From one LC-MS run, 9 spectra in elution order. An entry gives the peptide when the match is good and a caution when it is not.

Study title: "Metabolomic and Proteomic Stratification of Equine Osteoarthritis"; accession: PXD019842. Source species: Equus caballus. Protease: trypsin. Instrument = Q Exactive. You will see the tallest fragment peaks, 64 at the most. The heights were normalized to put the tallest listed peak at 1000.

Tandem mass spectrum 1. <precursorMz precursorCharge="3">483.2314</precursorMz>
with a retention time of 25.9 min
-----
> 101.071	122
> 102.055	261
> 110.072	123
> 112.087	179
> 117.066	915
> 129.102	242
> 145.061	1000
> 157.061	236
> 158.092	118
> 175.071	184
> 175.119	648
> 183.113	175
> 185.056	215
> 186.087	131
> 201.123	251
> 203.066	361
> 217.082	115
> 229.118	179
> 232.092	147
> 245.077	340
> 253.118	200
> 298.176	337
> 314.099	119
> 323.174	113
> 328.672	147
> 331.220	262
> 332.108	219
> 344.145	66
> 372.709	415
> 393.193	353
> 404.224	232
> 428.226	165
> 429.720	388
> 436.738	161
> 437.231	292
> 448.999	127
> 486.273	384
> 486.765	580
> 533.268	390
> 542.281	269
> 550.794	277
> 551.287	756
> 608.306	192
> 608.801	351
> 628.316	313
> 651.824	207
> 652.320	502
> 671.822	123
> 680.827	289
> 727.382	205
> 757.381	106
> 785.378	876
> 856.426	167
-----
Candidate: SGSDEVQ(deam)VGQERR
Conf.: 98%
Share of listed intensity explained: 67% | Bond coverage: 10 of 12 | Species: Equus caballus
Identified fragments:
-----
> 101.071	122 immonium Q
> 102.055	261 immonium E
> 110.072	123 n/a
> 112.087	179 immonium R-NH3
> 117.066	915 a2
> 129.102	242 n/a
> 145.061	1000 b2
> 157.061	236 n/a
> 158.092	118 y1-NH3
> 175.071	184 internal SD-CO
> 175.119	648 y1
> 183.113	175 n/a
> 185.056	215 internal SD-H2O
> 186.087	131 internal GQ
> 201.123	251 internal EV-CO
> 203.066	361 internal SD
> 217.082	115 internal DE-CO
> 229.118	179 internal EV
> 232.092	147 b3
> 245.077	340 internal DE
> 253.118	200 n/a
> 298.176	337 n/a
> 314.099	119 internal SDE-H2O
> 323.174	113 y5²⁺
> 328.672	147 n/a
> 331.220	262 y2
> 332.108	219 internal SDE
> 344.145	66 internal DEV
> 372.709	415 y6²⁺
> 393.193	353 n/a
> 404.224	232 n/a
> 428.226	165 y7-H2O²⁺
> 429.720	388 n/a
> 436.738	161 n/a
> 437.231	292 y7²⁺
> 448.999	127 n/a
> 486.273	384 n/a
> 486.765	580 y8²⁺
> 533.268	390 n/a
> 542.281	269 y9-H2O²⁺
> 550.794	277 n/a
> 551.287	756 y9²⁺
> 608.306	192 n/a
> 608.801	351 y10²⁺
> 628.316	313 y5-NH3
> 651.824	207 n/a
> 652.320	502 y11²⁺
> 671.822	123 y12-H2O²⁺
> 680.827	289 y12²⁺
> 727.382	205 y6-NH3
> 757.381	106 n/a
> 785.378	876 n/a
> 856.426	167 y7-NH3
-----

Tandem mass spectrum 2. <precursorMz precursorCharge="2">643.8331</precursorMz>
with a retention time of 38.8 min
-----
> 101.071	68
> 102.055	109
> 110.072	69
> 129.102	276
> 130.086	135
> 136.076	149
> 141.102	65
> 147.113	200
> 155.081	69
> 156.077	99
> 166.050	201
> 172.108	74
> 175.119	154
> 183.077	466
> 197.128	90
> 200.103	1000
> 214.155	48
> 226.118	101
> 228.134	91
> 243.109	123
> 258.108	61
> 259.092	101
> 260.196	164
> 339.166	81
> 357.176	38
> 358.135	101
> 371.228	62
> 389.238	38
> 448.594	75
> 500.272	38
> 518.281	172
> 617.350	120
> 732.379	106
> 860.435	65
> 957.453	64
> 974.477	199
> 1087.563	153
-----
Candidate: AQINQN(deam)VEELK
Conf.: 95%
Share of listed intensity explained: 75% | Bond coverage: 9 of 10 | Species: Equus caballus
Identified fragments:
-----
> 101.071	68 immonium Q
> 102.055	109 immonium E
> 110.072	69 n/a
> 129.102	276 y1-H2O
> 130.086	135 y1-NH3
> 136.076	149 n/a
> 141.102	65 n/a
> 147.113	200 y1
> 155.081	69 n/a
> 156.077	99 n/a
> 166.050	201 n/a
> 172.108	74 a2
> 175.119	154 n/a
> 183.077	466 b2-NH3
> 197.128	90 n/a
> 200.103	1000 b2
> 214.155	48 n/a
> 226.118	101 n/a
> 228.134	91 internal IN
> 243.109	123 internal NQ
> 258.108	61 n/a
> 259.092	101 internal EE
> 260.196	164 y2
> 339.166	81 n/a
> 357.176	38 n/a
> 358.135	101 internal NQN(deam)
> 371.228	62 y3-H2O
> 389.238	38 y3
> 448.594	75 n/a
> 500.272	38 y4-H2O
> 518.281	172 y4
> 617.350	120 y5
> 732.379	106 y6
> 860.435	65 y7
> 957.453	64 y8-NH3
> 974.477	199 y8
> 1087.563	153 y9
-----

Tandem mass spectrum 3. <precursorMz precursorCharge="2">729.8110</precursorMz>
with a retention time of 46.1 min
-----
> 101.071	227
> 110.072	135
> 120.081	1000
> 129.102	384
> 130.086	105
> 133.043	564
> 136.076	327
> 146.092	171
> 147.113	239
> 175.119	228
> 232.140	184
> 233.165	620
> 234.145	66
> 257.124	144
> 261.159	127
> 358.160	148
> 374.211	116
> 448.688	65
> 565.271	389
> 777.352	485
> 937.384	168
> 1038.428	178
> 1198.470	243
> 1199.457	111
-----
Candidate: FIC(cam)TC(cam)PDGFQ(deam)GR
Conf.: 95%
Share of listed intensity explained: 65% | Bond coverage: 7 of 11 | Species: Equus caballus
Identified fragments:
-----
> 101.071	227 n/a
> 110.072	135 n/a
> 120.081	1000 immonium F
> 129.102	384 n/a
> 130.086	105 n/a
> 133.043	564 immonium C(cam)
> 136.076	327 n/a
> 146.092	171 n/a
> 147.113	239 n/a
> 175.119	228 y1
> 232.140	184 y2
> 233.165	620 a2
> 234.145	66 n/a
> 257.124	144 n/a
> 261.159	127 b2
> 358.160	148 n/a
> 374.211	116 n/a
> 448.688	65 n/a
> 565.271	389 y5
> 777.352	485 y7
> 937.384	168 y8
> 1038.428	178 y9
> 1198.470	243 y10
> 1199.457	111 n/a
-----

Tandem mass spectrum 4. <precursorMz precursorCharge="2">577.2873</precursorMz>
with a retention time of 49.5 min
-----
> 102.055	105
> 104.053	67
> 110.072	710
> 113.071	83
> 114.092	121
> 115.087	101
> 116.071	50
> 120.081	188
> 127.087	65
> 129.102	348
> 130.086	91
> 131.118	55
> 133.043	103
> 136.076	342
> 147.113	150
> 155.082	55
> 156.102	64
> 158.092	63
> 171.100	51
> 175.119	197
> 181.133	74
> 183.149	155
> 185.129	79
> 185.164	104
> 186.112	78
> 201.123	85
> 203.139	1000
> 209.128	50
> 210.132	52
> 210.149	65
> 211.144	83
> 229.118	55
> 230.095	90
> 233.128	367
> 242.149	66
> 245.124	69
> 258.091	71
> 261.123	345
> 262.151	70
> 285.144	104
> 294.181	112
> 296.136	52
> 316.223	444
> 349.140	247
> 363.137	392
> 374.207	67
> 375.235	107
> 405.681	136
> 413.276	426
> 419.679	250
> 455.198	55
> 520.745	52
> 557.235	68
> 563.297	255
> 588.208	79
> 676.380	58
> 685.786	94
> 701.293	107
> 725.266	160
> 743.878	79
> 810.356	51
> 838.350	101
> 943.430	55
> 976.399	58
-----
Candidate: LPC(cam)SENHLAL
Conf.: 95%
Share of listed intensity explained: 38% | Bond coverage: 5 of 9 | Species: Equus caballus
Identified fragments:
-----
> 102.055	105 immonium E
> 104.053	67 n/a
> 110.072	710 immonium H
> 113.071	83 n/a
> 114.092	121 y1-H2O
> 115.087	101 n/a
> 116.071	50 n/a
> 120.081	188 n/a
> 127.087	65 n/a
> 129.102	348 n/a
> 130.086	91 n/a
> 131.118	55 n/a
> 133.043	103 immonium C(cam)
> 136.076	342 n/a
> 147.113	150 n/a
> 155.082	55 n/a
> 156.102	64 n/a
> 158.092	63 n/a
> 171.100	51 n/a
> 175.119	197 n/a
> 181.133	74 n/a
> 183.149	155 a2
> 185.129	79 y2-H2O
> 185.164	104 n/a
> 186.112	78 n/a
> 201.123	85 n/a
> 203.139	1000 y2
> 209.128	50 n/a
> 210.132	52 n/a
> 210.149	65 n/a
> 211.144	83 b2
> 229.118	55 n/a
> 230.095	90 n/a
> 233.128	367 n/a
> 242.149	66 n/a
> 245.124	69 n/a
> 258.091	71 n/a
> 261.123	345 n/a
> 262.151	70 n/a
> 285.144	104 n/a
> 294.181	112 n/a
> 296.136	52 n/a
> 316.223	444 y3
> 349.140	247 n/a
> 363.137	392 n/a
> 374.207	67 n/a
> 375.235	107 n/a
> 405.681	136 n/a
> 413.276	426 n/a
> 419.679	250 b7²⁺
> 455.198	55 n/a
> 520.745	52 y9²⁺
> 557.235	68 n/a
> 563.297	255 n/a
> 588.208	79 internal PC(cam)SEN
> 676.380	58 n/a
> 685.786	94 n/a
> 701.293	107 b6
> 725.266	160 internal PC(cam)SENH
> 743.878	79 n/a
> 810.356	51 a7
> 838.350	101 b7
> 943.430	55 y8
> 976.399	58 n/a
-----

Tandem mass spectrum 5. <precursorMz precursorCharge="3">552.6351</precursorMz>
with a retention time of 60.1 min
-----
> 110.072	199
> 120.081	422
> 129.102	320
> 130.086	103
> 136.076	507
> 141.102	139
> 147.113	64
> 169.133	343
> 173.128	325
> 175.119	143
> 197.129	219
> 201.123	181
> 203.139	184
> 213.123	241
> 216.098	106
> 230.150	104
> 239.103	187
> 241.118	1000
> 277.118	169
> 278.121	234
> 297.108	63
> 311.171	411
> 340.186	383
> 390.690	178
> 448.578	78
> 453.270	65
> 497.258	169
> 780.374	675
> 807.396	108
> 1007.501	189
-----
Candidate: (+26)-VDVLPVNLPGEHGQR
Conf.: 85%
Share of listed intensity explained: 56% | Bond coverage: 7 of 14 | Species: Equus caballus
Identified fragments:
-----
> 110.072	199 immonium H
> 120.081	422 n/a
> 129.102	320 n/a
> 130.086	103 n/a
> 136.076	507 n/a
> 141.102	139 n/a
> 147.113	64 n/a
> 169.133	343 internal PV-CO
> 173.128	325 n/a
> 175.119	143 y1
> 197.129	219 internal PV
> 201.123	181 n/a
> 203.139	184 n/a
> 213.123	241 a2
> 216.098	106 n/a
> 230.150	104 n/a
> 239.103	187 n/a
> 241.118	1000 b2
> 277.118	169 n/a
> 278.121	234 n/a
> 297.108	63 n/a
> 311.171	411 internal PVN
> 340.186	383 b3
> 390.690	178 y7²⁺
> 448.578	78 n/a
> 453.270	65 b4
> 497.258	169 y4
> 780.374	675 y7
> 807.396	108 n/a
> 1007.501	189 y9
-----

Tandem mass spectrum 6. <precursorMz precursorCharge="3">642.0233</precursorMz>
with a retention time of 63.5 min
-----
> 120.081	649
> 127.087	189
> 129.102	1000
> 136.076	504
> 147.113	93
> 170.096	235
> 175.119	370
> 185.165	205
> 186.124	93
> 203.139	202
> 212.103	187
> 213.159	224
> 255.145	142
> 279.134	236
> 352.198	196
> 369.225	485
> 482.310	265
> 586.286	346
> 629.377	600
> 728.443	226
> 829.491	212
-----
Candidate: VLIQDESPNVTVFIPPR
Conf.: 90%
Share of listed intensity explained: 56% | Bond coverage: 7 of 16 | Species: Equus caballus
Identified fragments:
-----
> 120.081	649 immonium F
> 127.087	189 n/a
> 129.102	1000 n/a
> 136.076	504 n/a
> 147.113	93 n/a
> 170.096	235 n/a
> 175.119	370 y1
> 185.165	205 a2
> 186.124	93 n/a
> 203.139	202 n/a
> 212.103	187 internal PN
> 213.159	224 b2
> 255.145	142 y2-NH3
> 279.134	236 n/a
> 352.198	196 y3-NH3
> 369.225	485 y3
> 482.310	265 y4
> 586.286	346 n/a
> 629.377	600 y5
> 728.443	226 y6
> 829.491	212 y7
-----

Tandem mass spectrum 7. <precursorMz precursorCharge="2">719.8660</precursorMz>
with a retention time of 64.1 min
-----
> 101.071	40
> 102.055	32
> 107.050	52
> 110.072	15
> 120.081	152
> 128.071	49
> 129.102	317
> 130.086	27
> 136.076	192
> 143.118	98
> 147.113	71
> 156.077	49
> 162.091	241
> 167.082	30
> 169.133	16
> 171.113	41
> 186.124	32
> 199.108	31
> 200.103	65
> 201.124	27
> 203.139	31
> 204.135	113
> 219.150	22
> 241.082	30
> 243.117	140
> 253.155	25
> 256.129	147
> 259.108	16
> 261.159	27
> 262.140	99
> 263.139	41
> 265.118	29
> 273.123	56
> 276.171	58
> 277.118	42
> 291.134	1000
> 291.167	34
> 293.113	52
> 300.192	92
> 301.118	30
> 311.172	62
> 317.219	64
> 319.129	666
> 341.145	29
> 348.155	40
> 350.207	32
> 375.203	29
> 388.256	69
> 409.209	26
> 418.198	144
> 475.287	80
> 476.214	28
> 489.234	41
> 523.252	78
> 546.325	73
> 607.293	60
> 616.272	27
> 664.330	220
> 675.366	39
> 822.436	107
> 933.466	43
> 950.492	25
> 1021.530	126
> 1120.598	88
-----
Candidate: (+26)-EYVAQFEASALGK
Conf.: 90%
Share of listed intensity explained: 70% | Bond coverage: 11 of 12 | Species: Equus caballus
Identified fragments:
-----
> 101.071	40 immonium Q
> 102.055	32 immonium E
> 107.050	52 n/a
> 110.072	15 n/a
> 120.081	152 immonium F
> 128.071	49 a1
> 129.102	317 y1-H2O
> 130.086	27 y1-NH3
> 136.076	192 immonium Y
> 143.118	98 internal VA-CO
> 147.113	71 y1
> 156.077	49 n/a
> 162.091	241 n/a
> 167.082	30 n/a
> 169.133	16 n/a
> 171.113	41 internal VA
> 186.124	32 y2-H2O
> 199.108	31 n/a
> 200.103	65 internal AQ
> 201.124	27 n/a
> 203.139	31 n/a
> 204.135	113 y2
> 219.150	22 n/a
> 241.082	30 n/a
> 243.117	140 n/a
> 253.155	25 n/a
> 256.129	147 n/a
> 259.108	16 internal FE-H2O
> 261.159	27 n/a
> 262.140	99 n/a
> 263.139	41 internal YV
> 265.118	29 n/a
> 273.123	56 n/a
> 276.171	58 n/a
> 277.118	42 internal FE
> 291.134	1000 a2
> 291.167	34 n/a
> 293.113	52 n/a
> 300.192	92 y3-NH3
> 301.118	30 b2-H2O
> 311.172	62 n/a
> 317.219	64 y3
> 319.129	666 b2
> 341.145	29 n/a
> 348.155	40 internal FEA
> 350.207	32 n/a
> 375.203	29 n/a
> 388.256	69 y4
> 409.209	26 n/a
> 418.198	144 b3
> 475.287	80 y5
> 476.214	28 internal AQFE
> 489.234	41 b4
> 523.252	78 n/a
> 546.325	73 y6
> 607.293	60 n/a
> 616.272	27 n/a
> 664.330	220 n/a
> 675.366	39 y7
> 822.436	107 y8
> 933.466	43 y9-NH3
> 950.492	25 y9
> 1021.530	126 y10
> 1120.598	88 y11
-----

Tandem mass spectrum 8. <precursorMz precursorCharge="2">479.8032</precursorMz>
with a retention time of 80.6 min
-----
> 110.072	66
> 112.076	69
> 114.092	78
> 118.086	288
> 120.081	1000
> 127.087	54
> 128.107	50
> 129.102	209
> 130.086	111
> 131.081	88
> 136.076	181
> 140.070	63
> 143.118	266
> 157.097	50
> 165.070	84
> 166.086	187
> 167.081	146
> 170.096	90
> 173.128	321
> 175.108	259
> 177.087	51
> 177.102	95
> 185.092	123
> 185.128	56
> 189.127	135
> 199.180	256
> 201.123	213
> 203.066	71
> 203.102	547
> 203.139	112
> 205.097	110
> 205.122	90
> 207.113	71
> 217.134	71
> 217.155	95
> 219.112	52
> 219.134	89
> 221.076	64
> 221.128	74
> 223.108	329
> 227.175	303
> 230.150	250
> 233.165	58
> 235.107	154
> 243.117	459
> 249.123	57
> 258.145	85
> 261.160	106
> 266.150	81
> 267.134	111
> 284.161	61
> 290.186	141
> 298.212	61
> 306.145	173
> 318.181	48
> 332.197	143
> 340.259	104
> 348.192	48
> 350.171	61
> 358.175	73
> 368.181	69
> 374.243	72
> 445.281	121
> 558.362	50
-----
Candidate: LLLFAPSVV
Conf.: 65%
Identified fragments:
-----
> 110.072	66 n/a
> 112.076	69 n/a
> 114.092	78 n/a
> 118.086	288 y1
> 120.081	1000 immonium F
> 127.087	54 n/a
> 128.107	50 n/a
> 129.102	209 n/a
> 130.086	111 n/a
> 131.081	88 n/a
> 136.076	181 n/a
> 140.070	63 n/a
> 143.118	266 n/a
> 157.097	50 n/a
> 165.070	84 n/a
> 166.086	187 n/a
> 167.081	146 n/a
> 170.096	90 n/a
> 173.128	321 n/a
> 175.108	259 n/a
> 177.087	51 n/a
> 177.102	95 n/a
> 185.092	123 n/a
> 185.128	56 n/a
> 189.127	135 n/a
> 199.180	256 a2
> 201.123	213 n/a
> 203.066	71 n/a
> 203.102	547 n/a
> 203.139	112 n/a
> 205.097	110 n/a
> 205.122	90 n/a
> 207.113	71 n/a
> 217.134	71 n/a
> 217.155	95 y2
> 219.112	52 n/a
> 219.134	89 n/a
> 221.076	64 n/a
> 221.128	74 n/a
> 223.108	329 n/a
> 227.175	303 b2
> 230.150	250 n/a
> 233.165	58 n/a
> 235.107	154 n/a
> 243.117	459 n/a
> 249.123	57 n/a
> 258.145	85 n/a
> 261.160	106 n/a
> 266.150	81 internal PSV-H2O
> 267.134	111 n/a
> 284.161	61 internal PSV
> 290.186	141 n/a
> 298.212	61 n/a
> 306.145	173 n/a
> 318.181	48 n/a
> 332.197	143 internal LFA
> 340.259	104 b3
> 348.192	48 n/a
> 350.171	61 n/a
> 358.175	73 n/a
> 368.181	69 n/a
> 374.243	72 internal LLF
> 445.281	121 internal LLFA
> 558.362	50 b5
-----

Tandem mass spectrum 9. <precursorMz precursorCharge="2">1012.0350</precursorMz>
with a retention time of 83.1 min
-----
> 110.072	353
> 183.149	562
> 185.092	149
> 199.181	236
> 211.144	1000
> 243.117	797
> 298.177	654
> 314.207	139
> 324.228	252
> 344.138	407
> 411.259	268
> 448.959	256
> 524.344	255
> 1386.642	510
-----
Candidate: LLSPLLPDSLTTWEIHGM
Conf.: 90%
Share of listed intensity explained: 53% | Bond coverage: 5 of 17 | Species: Equus caballus
Identified fragments:
-----
> 110.072	353 immonium H
> 183.149	562 n/a
> 185.092	149 n/a
> 199.181	236 a2
> 211.144	1000 n/a
> 243.117	797 n/a
> 298.177	654 internal LSP
> 314.207	139 b3
> 324.228	252 internal PLL
> 344.138	407 y3
> 411.259	268 b4
> 448.959	256 n/a
> 524.344	255 b5
> 1386.642	510 y12
-----